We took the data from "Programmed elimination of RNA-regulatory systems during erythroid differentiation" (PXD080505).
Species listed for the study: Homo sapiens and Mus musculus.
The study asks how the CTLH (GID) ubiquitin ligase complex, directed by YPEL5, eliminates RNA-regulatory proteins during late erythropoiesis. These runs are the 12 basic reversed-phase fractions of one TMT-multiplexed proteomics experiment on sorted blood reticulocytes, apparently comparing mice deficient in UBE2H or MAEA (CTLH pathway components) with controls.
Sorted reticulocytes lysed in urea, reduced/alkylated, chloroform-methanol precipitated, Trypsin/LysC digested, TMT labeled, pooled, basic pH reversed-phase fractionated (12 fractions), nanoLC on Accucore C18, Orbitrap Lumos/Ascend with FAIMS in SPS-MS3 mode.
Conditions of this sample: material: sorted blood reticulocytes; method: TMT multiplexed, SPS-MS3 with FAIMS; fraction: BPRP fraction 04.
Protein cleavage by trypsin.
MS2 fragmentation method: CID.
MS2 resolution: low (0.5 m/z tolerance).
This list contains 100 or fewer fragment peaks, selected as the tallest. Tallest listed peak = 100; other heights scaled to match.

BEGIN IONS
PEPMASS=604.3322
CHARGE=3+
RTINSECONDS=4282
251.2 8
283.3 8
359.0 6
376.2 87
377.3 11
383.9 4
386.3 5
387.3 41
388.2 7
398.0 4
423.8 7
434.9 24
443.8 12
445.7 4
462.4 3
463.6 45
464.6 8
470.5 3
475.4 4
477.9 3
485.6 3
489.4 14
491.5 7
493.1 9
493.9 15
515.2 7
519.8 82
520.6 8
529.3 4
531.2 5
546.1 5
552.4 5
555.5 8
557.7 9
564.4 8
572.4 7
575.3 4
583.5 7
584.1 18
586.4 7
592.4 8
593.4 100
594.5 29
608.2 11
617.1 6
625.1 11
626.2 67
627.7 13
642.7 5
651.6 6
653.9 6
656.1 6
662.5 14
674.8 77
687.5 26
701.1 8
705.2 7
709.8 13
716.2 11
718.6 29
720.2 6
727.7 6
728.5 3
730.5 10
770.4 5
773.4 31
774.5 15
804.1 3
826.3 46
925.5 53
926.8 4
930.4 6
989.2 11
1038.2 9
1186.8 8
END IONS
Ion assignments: y1 at 376.2 | y1 isotope at 377.3 | y4++ at 387.3 | y5-H2O++ at 434.9 | y5++ at 443.8 | b6++ at 463.6 | y6++ at 493.1 | b7++ at 519.8 | y7++ at 557.7 | a3 at 572.4 | b8++ at 593.4 | y3-H2O at 608.2 | y3 at 626.2 | b9++ at 674.8 | b10++ at 718.6 | y4 at 773.4 | y4 isotope at 774.5 | b5 at 826.3 | b6 at 925.5
Call: (tmt)-WSPPEVLM(ox)YSK(tmt)
Est. probability: 99%
Next best: -
Modified residues: a TMT 6/10/11-plex tag on the N-terminus, oxidation on M8 and a TMT 6/10/11-plex tag on K11; Theoretical neutral mass: 1809.9741 Da; Precursor error: +0.4 ppm; Intensity explained: 63%; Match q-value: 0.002; Order not shown by the fragments: W1-P4